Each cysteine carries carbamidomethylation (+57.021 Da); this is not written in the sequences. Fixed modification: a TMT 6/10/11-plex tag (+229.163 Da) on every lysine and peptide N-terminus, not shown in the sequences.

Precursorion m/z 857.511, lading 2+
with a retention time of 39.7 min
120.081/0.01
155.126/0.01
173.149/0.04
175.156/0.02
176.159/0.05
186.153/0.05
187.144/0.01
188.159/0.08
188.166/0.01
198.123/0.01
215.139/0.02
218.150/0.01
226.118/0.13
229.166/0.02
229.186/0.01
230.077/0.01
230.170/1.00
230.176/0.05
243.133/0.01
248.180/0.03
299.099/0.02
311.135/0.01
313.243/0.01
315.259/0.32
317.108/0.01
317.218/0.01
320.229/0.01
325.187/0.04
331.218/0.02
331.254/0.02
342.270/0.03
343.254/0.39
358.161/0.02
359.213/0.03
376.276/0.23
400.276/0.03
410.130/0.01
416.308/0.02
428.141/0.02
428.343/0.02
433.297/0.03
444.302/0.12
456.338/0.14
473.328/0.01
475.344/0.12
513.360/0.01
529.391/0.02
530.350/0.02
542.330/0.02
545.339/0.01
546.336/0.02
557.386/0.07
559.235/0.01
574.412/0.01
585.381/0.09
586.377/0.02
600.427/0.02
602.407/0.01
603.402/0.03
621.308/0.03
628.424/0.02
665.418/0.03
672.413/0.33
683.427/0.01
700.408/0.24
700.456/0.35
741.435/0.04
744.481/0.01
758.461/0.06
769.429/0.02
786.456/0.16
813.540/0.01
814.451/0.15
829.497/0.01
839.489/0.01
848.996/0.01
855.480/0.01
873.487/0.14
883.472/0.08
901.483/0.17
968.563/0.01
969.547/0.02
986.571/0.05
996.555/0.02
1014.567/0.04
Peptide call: ILEDNSIPQVK
How sure: 99%
Modifications: only the fixed ones | Intensity explained: 79% | Backbone bonds with an ion: 10 of 10
Peaks accounted for: 198.12 (int. PQ-CO); 215.14 (int. LE-CO); 226.12 (int. PQ); 230.08 (int. DN); 230.17 (intact tag); 243.13 (int. LE); 299.10 (int. DNS-H2O); 315.26 (a1); 317.11 (int. DNS); 325.19 (int. PQV); 343.25 (b1); 358.16 (int. LED); 376.28 (y1); 428.34 (a2); 456.34 (b2); 475.34 (y2); 557.39 (a3); 585.38 (b3); 586.38 (y3-NH3); 603.40 (y3); 672.41 (a4); 683.43 (y4-NH3); 700.41 (b4); 700.46 (y4); 786.46 (a5); 813.54 (y5); 814.45 (b5); 849.00 (parent-NH3^2); 873.49 (a6); 883.47 (b6-H2O); 901.48 (b6); 986.57 (a7); 996.56 (b7-H2O); 1014.57 (b7)

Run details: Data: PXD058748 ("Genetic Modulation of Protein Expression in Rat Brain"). Organism of origin: Rattus norvegicus. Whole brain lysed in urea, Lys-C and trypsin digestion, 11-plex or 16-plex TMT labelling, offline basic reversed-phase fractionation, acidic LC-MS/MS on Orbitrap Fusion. Sample conditions: material: whole brain. Digested with trypsin. Setup: Orbitrap Fusion, HCD.